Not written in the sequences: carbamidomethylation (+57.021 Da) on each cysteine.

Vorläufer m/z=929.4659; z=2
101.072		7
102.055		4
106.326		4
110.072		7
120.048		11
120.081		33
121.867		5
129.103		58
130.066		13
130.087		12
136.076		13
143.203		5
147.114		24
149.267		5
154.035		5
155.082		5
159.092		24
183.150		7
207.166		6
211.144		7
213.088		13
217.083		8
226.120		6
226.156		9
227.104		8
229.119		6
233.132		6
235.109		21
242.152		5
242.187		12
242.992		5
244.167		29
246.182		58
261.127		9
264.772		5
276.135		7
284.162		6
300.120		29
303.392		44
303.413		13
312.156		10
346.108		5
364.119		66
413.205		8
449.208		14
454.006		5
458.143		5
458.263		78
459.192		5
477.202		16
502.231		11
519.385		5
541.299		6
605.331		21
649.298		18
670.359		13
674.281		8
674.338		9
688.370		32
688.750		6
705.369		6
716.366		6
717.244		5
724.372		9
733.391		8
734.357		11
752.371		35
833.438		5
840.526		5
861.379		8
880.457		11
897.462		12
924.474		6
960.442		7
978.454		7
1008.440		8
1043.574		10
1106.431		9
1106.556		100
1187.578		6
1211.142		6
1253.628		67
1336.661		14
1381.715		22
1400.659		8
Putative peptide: TDM(+15.99)LKFPEFQFPDVK (0.99)
PTMs: oxidation on M3
Chemical formula: C87H128N18O25S
Monoisotopic mass: 1856.9019 Da
Error: +8.3 ppm
Matched intensity: 69%
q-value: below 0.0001
Protein match: ATP synthase-coupling factor 6, mitochondrial (ATPsynCF6, Q24407)
Protein positions: 83-97
Taxon: Drosophila melanogaster
Measured neutral mass: 1856.917 Da
Assigned peaks:
Q immonium	101.072
E immonium	102.055
F immonium	120.081
y1-H2O	129.103
y1-NH3	130.087
y1	147.114
int. PD	213.088
b2	217.083
int. PE	227.104
int. M(+15.99)L-CO	233.132
int. LK	242.187
y2	246.182
int. M(+15.99)L	261.127
int. FQ	276.135
b3-CH4SO	300.120
int. PDV	312.156
b3-H2O	346.108
b3	364.119
b4-CH4SO	413.205
a4	449.208
y4	458.263
b4-H2O	459.192
b4	477.202
int. PEFQ	502.231
b5-CH4SO	541.299
y5	605.331
int. PEFQF	649.298
b6-CH4SO	688.370
y6-NH3	716.366
a6	724.372
y6	733.391
b6-H2O	734.357
b6	752.371
y7	880.457
prec-CH4SO++	897.462
y9	1106.556
y10	1253.628
b11-CH4SO	1336.661
y11	1381.715
b11	1400.659

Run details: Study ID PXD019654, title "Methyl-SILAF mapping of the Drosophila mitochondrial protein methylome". Organism(s): Drosophila melanogaster. Protease for the digest: trypsin. MS2 fragmentation method: HCD.